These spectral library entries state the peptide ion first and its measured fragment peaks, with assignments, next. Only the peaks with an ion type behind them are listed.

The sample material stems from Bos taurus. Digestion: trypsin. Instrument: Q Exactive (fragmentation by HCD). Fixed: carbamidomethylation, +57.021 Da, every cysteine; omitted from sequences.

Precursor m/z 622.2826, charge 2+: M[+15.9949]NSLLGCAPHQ
198.087 9 b2-CH4SO
201.124 6 internal-SL
235.119 20 internal-PH
245.058 14 b2-NH3
262.086 63 b2
267.108 7 y2-NH3
284.135 19 y2
331.107 28 b3-H2O
349.118 34 b3
363.177 7 y3-H2O
381.188 71 y3
444.191 25 b4-H2O
445.179 8 b4-NH3
452.228 14 y4
462.203 12 b4
612.256 12 y5
669.278 100 y6
782.360 71 y7
895.446 30 y8
964.474 8 y9-H2O
982.481 26 y9
Confidence: very strong